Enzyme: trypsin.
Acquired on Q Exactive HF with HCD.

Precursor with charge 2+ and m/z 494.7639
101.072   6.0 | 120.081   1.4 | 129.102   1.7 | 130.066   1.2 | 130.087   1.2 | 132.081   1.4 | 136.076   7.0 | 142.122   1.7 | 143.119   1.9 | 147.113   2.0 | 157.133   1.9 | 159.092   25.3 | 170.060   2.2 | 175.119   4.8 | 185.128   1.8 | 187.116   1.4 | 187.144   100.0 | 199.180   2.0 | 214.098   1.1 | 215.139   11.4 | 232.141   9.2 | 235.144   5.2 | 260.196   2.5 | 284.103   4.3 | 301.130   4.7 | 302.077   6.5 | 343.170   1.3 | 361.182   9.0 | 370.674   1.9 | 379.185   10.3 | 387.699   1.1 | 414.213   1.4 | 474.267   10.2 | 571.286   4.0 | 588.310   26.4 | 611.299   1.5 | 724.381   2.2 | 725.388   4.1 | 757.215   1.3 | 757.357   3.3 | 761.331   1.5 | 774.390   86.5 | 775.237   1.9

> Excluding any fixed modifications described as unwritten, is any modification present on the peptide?
The answer is no.

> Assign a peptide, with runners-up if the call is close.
{"TIWNLEGR": "almost certain, 99%"}

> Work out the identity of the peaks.
187.144 -> a2 | 774.390 -> y6 | 588.310 -> y5 | 159.092 -> Imm-W | 215.139 -> b2 | 379.185 -> y6-NH3++ | 474.267 -> y4 | 232.141 -> y2 | 361.182 -> y3 | 175.119 -> y1 | 301.130 -> int(WN) | 571.286 -> y5-NH3 | 757.357 -> y6-NH3 | 414.213 -> int(IWN) | 343.170 -> y3-H2O | 387.699 -> y6++

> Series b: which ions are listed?
b2.

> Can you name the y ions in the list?
y1, y2, y3, y4, y5 and y6.

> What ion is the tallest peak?
The signal at m/z 187.144 corresponds to a2, namely the first 2 residues (TI), charge 1+, minus CO.